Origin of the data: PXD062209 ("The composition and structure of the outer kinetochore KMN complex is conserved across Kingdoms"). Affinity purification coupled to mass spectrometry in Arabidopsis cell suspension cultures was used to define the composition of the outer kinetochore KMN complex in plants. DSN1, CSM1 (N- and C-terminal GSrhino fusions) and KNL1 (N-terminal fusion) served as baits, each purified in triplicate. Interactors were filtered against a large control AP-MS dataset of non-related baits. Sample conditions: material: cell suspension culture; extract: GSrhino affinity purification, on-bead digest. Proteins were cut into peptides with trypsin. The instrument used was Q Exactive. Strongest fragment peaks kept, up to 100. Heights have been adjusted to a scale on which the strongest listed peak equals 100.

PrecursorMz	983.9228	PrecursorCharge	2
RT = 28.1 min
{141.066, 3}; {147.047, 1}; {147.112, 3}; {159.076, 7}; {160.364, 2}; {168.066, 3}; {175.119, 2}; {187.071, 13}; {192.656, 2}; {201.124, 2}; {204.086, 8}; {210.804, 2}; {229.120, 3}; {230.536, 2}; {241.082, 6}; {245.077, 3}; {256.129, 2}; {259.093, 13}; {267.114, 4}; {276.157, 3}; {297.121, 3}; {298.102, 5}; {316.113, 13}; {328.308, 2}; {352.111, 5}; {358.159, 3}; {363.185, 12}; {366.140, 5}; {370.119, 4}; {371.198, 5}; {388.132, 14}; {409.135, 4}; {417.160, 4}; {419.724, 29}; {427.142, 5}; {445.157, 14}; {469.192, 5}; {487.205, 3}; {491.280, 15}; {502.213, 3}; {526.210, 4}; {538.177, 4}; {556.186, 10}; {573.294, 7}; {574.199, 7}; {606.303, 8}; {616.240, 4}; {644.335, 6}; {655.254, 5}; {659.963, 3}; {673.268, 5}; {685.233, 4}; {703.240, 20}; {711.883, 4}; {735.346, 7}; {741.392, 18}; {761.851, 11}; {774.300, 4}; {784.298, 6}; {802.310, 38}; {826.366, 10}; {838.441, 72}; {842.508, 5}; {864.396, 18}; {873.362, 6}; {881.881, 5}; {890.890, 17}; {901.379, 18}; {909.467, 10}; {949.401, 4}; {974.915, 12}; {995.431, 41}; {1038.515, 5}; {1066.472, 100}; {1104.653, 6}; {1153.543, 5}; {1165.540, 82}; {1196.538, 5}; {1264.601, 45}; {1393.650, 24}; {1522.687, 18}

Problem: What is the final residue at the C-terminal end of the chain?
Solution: Lysine [K].

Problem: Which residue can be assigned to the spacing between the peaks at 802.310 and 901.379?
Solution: The spacing of 99.069 matches valine (V), whose residue mass is 99.068.

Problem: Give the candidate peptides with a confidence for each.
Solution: GEEEEEVVAMEEDKSEK (prob. 99%)

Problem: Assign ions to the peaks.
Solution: y9 at 1066.47; y10 at 1165.54; y11 at 1264.60; y8 at 995.43; b7 at 802.31; y12 at 1393.65; b6 at 703.24; b8 at 901.38; y7 at 864.40; y13 at 1522.69; y15(2+) at 890.89; y4 at 491.28; EEE internal at 388.13; b4 at 445.16; b3 at 316.11; EE internal at 259.09; b2 at 187.07; parent-H2O(2+) at 974.92; y3 at 363.19; y13(2+) at 761.85; y14(2+) at 826.37; b5-H2O at 556.19; y5 at 606.30; y6 at 735.35; a2 at 159.08; b5 at 574.20; EE-H2O internal at 241.08; b7-H2O at 784.30; b4-H2O at 427.14; b3-H2O at 298.10; y15-H2O(2+) at 881.88; b6-H2O at 685.23; a4 at 417.16; EEDK internal at 502.21; EEEV internal at 487.21; EEV internal at 358.16; y2 at 276.16; ED internal at 245.08; y1 at 147.11